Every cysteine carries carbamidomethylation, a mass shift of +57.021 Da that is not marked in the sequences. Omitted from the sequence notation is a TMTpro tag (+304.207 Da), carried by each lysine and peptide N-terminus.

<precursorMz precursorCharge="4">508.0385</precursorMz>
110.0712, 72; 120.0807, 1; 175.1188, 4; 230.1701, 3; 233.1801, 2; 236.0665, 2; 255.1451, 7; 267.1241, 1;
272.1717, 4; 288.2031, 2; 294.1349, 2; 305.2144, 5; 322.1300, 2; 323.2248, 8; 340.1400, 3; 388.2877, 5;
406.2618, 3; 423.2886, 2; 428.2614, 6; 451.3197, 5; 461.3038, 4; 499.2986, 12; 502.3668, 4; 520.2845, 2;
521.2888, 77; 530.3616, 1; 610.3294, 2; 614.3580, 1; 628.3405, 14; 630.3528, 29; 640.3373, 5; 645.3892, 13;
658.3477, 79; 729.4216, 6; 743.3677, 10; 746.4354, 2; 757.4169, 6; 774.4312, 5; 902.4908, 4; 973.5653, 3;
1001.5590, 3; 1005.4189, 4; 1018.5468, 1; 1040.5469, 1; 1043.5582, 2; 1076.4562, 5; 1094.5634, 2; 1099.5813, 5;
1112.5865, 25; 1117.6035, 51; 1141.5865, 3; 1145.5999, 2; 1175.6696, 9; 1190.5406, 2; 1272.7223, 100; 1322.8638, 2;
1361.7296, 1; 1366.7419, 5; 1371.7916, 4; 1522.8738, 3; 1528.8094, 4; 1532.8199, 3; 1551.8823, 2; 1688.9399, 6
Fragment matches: 175.1188 y1, 272.1717 y2, 428.2614 y4, 499.2986 y5, 628.3405 y6, 743.3677 y7, 1175.6696 y8, 1272.7223 y9, 1371.7916 y10, 406.2618 b1, 521.2888 b2, 658.3477 b3, 757.4169 b4, 255.1451 y2-NH3, 610.3294 y6-H2O, 640.3373 b3-H2O, 630.3528 a3, 729.4216 a4, 502.3668 int(PK-CO), 530.3616 int(PK), 645.3892 int(PKD), 774.4312 int(PKDE), 902.4908 int(PKDEAG), 110.0712 H immonium, 305.2144 cleaved tag
Peptide matches: {"TN[+0.9840]HVPKDEAGVPR": "confident, 99%"}
Modifications: deamidation on N2
Cleavages seen: 11 of 12
Observed mass: 2028.125 Da

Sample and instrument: Source organism: Rattus norvegicus. Sample details: material: hippocampus; time: young adult (8 weeks old at start); tmt mix: ethanol gavage and water gavage rats; fraction: 19. Digestion enzyme: trypsin. Run on Q Exactive HF.